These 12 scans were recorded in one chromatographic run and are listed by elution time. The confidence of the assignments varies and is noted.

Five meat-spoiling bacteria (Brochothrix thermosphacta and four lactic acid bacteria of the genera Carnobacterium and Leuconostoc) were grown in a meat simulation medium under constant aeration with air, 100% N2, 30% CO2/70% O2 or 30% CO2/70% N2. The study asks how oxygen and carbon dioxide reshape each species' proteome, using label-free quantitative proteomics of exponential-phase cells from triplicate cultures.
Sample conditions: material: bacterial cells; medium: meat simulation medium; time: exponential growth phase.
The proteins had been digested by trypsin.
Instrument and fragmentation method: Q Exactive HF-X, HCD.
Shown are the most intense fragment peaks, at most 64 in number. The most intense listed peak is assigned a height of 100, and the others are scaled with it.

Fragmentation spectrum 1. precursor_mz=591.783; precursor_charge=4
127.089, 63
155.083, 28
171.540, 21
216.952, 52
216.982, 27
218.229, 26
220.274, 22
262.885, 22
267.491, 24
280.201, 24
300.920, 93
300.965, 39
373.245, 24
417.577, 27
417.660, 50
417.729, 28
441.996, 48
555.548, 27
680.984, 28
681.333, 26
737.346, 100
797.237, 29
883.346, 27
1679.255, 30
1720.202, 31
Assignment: no confident match

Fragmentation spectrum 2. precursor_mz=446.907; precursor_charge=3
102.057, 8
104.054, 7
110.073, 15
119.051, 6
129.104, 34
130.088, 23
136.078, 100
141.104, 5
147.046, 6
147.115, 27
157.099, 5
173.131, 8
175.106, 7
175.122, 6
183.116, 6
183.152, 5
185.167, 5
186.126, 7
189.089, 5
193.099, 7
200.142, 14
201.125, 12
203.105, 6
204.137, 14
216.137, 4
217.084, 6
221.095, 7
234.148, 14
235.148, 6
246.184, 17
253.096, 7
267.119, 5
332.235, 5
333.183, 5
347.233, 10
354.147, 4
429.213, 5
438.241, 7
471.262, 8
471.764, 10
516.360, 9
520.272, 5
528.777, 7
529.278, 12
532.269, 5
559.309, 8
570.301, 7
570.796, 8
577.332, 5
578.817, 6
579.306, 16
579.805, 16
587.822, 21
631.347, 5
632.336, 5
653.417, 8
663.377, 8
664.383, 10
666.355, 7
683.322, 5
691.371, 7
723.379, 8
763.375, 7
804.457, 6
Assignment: none found

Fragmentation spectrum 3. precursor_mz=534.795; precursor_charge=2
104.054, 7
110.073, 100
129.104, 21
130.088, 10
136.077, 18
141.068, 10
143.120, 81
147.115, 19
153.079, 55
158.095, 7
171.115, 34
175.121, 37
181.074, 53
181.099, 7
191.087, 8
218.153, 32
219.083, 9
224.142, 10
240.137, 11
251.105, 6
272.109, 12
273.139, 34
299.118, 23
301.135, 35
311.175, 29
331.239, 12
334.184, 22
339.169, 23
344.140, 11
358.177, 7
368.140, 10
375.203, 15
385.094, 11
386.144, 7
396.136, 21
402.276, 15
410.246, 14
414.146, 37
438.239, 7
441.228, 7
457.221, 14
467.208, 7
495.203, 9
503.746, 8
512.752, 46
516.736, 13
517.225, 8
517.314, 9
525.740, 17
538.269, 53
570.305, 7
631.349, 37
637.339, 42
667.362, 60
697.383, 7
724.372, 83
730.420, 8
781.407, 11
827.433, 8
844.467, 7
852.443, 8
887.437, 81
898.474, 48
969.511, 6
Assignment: unidentified

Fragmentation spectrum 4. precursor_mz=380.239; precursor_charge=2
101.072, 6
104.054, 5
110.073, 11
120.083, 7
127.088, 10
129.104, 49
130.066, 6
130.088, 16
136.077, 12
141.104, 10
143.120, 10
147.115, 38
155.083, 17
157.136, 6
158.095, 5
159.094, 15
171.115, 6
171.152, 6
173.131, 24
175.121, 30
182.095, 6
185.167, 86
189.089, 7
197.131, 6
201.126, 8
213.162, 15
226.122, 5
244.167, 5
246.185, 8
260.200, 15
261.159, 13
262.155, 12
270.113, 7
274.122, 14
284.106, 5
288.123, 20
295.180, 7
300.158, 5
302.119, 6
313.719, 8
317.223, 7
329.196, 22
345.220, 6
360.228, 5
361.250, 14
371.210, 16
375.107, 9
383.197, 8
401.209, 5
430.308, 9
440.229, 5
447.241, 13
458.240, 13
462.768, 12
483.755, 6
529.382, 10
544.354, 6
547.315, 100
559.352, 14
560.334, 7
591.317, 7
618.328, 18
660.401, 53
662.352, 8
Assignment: VLGETLK
Match probability: 60%
Could also be: VLADTLK [15%]
Different peptides fit this precursor.
Ions assigned (first sequence): 129.104 -> y1-H2O | 130.088 -> y1-NH3 | 147.115 -> y1 | 185.167 -> a2 | 213.162 -> b2 | 260.200 -> y2 | 270.113 -> int GET-H2O | 288.123 -> int GET | 300.158 -> int LGE | 361.250 -> y3 | 401.209 -> int LGET | 547.315 -> y5 | 660.401 -> y6

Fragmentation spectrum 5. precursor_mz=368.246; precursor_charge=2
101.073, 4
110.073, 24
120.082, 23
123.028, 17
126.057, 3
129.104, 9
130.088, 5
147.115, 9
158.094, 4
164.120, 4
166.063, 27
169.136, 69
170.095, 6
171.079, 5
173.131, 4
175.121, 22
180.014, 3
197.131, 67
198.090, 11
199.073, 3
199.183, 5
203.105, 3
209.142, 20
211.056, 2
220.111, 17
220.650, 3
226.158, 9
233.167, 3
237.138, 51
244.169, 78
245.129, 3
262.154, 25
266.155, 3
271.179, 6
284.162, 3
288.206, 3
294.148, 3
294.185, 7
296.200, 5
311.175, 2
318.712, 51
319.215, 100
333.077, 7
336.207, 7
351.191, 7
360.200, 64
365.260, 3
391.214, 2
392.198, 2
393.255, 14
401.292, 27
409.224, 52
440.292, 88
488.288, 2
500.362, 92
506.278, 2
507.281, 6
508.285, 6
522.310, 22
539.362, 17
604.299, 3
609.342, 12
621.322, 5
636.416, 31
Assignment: no confident match

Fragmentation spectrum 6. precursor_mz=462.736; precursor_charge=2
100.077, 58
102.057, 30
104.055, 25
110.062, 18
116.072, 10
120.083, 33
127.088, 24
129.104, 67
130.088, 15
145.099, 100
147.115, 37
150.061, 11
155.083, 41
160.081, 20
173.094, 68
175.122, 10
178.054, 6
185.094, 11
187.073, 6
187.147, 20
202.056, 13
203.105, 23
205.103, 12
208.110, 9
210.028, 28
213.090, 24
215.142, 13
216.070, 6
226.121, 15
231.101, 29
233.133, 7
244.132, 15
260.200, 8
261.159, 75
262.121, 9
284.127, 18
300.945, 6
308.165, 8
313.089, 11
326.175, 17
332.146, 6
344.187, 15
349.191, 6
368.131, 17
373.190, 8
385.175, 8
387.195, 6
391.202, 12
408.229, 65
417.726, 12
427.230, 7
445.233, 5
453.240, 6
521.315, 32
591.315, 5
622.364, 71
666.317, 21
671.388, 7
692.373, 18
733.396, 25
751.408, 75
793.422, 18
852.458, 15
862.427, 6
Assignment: MTTELAMK
Match probability: 90%
Cleavages seen: 4 of 7 | Order not fixed by the main ion series: T3-L5, A6-M7
Ions assigned: 102.057 -> E immonium | 104.055 -> M immonium | 129.104 -> y1-H2O | 130.088 -> y1-NH3 | 147.115 -> y1 | 205.103 -> a2 | 349.191 -> y3 | 692.373 -> y6 | 793.422 -> y7
Further peaks fit a co-eluting peptide: ATETLFNK (2+, m/z 462.25): 173.094 -> b2 | 261.159 -> y2 | 408.229 -> y3 | 521.315 -> y4 | 622.364 -> y5 | 751.408 -> y6 | 852.458 -> y7

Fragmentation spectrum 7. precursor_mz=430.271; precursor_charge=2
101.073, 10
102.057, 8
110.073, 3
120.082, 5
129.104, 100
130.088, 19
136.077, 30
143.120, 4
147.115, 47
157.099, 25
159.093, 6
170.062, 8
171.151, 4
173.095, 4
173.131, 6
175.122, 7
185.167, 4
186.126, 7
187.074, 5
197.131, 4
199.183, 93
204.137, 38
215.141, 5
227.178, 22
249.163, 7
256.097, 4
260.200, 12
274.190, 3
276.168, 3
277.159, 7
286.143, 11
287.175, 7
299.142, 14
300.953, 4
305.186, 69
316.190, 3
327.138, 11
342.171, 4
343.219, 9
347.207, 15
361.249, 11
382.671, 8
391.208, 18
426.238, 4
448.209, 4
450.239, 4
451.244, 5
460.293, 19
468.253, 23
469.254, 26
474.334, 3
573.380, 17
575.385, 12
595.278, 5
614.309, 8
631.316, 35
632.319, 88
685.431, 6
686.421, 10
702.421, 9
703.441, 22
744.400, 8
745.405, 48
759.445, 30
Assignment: GVQTITIK
Match probability: 95%
Cleavages seen: 6 of 7 | Order not fixed by the main ion series: G1-V2
Ions assigned: 101.073 -> Q immonium | 129.104 -> a2 | 130.088 -> y1-NH3 | 147.115 -> y1 | 157.099 -> b2 | 260.200 -> y2 | 316.190 -> int TIT | 343.219 -> y6-H2O^2+ | 361.249 -> y3 | 474.334 -> y4 | 575.385 -> y5 | 685.431 -> y6-H2O | 686.421 -> y6-NH3 | 703.441 -> y6
Further peaks fit a co-eluting peptide: VGELIATR (2+, m/z 429.76): 175.122 -> y1 | 276.168 -> y2 | 286.143 -> b3 | 347.207 -> y3 | 460.293 -> y4 | 573.380 -> y5 | 702.421 -> y6 | 759.445 -> y7

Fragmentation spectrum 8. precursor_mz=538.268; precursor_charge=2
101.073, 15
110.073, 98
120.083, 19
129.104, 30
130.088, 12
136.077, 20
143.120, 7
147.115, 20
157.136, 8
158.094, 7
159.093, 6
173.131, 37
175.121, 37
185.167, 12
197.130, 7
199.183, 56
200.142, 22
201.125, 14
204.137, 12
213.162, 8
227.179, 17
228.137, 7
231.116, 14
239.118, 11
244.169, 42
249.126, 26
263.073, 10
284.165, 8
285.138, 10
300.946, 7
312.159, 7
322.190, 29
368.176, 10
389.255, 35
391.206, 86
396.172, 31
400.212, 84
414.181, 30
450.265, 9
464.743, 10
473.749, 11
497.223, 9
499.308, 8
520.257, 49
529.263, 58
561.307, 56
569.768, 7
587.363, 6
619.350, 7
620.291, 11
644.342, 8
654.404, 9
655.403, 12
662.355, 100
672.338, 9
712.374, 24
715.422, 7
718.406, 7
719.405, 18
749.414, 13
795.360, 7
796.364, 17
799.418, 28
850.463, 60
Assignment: unidentified

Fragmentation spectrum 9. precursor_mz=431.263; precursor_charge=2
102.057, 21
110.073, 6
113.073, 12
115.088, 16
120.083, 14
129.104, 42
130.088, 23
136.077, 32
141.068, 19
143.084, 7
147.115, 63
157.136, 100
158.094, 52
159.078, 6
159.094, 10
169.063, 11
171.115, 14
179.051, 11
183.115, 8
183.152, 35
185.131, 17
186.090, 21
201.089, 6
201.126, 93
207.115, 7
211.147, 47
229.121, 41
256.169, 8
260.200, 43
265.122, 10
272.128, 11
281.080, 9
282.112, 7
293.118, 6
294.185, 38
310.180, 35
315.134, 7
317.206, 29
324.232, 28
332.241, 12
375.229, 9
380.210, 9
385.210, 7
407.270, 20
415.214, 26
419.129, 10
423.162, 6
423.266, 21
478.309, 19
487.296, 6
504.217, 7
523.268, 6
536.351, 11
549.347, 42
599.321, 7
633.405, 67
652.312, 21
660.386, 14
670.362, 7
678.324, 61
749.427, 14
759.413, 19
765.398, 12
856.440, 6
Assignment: VEPLIYK
Match probability: 85%
Cleavages seen: 5 of 6 | Order not fixed by the main ion series: V1-E2
Ions assigned: 102.057 -> E immonium | 129.104 -> y1-H2O | 130.088 -> y1-NH3 | 136.077 -> Y immonium | 147.115 -> y1 | 201.126 -> a2 | 229.121 -> b2 | 310.180 -> y2 | 317.206 -> y5^2+ | 324.232 -> int PLI | 423.266 -> y3 | 487.296 -> int PLIY | 536.351 -> y4 | 633.405 -> y5
Further peaks fit a co-eluting peptide: NAEAALFK (2+, m/z 432.24): 186.090 -> b2 | 294.185 -> y2 | 315.134 -> b3 | 407.270 -> y3 | 478.309 -> y4 | 549.347 -> y5 | 749.427 -> y7

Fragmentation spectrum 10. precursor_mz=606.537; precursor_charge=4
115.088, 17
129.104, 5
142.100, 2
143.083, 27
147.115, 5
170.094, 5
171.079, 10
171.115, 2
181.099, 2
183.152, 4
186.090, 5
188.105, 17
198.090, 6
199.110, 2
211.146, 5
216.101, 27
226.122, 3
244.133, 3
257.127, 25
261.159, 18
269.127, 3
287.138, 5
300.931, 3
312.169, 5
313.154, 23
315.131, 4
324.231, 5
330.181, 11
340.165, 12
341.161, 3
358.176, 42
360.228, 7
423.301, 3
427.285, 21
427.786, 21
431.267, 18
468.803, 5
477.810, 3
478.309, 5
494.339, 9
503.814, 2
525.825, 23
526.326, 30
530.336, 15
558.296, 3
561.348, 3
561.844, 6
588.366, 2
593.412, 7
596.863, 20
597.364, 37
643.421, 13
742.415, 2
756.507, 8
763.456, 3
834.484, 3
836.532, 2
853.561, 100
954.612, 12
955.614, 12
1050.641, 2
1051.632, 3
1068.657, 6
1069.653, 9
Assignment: no peptide assigned

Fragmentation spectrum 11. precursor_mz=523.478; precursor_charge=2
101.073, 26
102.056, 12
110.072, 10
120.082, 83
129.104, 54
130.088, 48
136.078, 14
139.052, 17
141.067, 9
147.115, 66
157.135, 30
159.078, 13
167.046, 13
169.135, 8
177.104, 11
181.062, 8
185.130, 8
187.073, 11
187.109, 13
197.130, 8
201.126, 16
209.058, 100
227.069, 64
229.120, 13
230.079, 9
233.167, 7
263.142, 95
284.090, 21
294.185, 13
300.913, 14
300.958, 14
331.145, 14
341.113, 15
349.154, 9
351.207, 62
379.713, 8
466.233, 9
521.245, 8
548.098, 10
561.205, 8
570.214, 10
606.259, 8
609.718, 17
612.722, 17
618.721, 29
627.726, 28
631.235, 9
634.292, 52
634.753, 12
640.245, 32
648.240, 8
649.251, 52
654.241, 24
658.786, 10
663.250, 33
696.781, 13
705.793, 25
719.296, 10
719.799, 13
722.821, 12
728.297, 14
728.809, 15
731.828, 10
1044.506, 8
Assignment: not identified

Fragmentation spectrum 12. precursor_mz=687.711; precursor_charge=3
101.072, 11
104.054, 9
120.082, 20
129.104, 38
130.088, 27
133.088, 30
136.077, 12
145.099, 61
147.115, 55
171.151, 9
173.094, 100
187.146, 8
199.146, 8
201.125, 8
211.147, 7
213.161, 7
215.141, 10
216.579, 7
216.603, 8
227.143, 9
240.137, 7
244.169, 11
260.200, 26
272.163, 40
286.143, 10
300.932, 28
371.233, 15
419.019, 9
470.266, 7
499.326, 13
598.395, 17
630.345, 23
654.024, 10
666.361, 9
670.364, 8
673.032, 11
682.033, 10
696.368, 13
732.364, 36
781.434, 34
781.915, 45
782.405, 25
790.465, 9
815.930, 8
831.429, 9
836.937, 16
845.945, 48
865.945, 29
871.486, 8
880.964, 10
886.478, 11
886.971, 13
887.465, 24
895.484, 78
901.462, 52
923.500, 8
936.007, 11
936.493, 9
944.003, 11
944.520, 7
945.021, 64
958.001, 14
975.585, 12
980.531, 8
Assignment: not identified